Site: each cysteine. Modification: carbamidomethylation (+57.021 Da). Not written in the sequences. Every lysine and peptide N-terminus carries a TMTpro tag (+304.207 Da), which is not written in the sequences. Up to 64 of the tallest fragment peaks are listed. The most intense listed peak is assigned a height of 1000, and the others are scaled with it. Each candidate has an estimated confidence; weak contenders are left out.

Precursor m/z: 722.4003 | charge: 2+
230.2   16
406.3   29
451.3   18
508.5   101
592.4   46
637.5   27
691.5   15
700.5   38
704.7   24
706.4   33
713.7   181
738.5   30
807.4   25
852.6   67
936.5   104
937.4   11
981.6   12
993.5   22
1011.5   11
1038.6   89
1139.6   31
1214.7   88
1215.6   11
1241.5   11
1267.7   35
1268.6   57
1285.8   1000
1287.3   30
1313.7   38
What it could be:
#1 TGENTEGK (0.99)
Error: -0.1 ppm
Explained intensity: 36%
Bonds covered: 7 of 7
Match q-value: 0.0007
Organism: Mus musculus
Residues the ladder does not order: none
Fragment matches: 451.3 y1, 508.5 y2, 637.5 y3, 738.5 y4, 852.6 y5, 981.6 y6, 1038.6 y7, 406.3 b1, 592.4 b3, 706.4 b4, 807.4 b5, 936.5 b6, 993.5 b7, 713.7 precursor-H2O^2, 937.4 b6+i

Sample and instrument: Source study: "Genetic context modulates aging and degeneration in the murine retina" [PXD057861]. The sample originates from Mus musculus. Proteomics part of a multi-omics study of retinal aging across nine genetically diverse mouse strains (C57BL/6J, 129S1/SvImJ, NZO/HlLtJ, WSB/EiJ, CAST/EiJ, PWK/PhJ, NOD/ShiLtJ, A/J, BALB/cJ) at 4, 12 and 18+ months in both sexes. Retinal samples were randomized into TMTpro 16-plex multiplexes with a pooled carrier channel, so each run mixes strains and ages. Enzyme: trypsin. The peptide ions were fragmented by CID; the mass spectrometer was Orbitrap Eclipse. Low-resolution MS/MS; allow 0.5 m/z on fragment masses.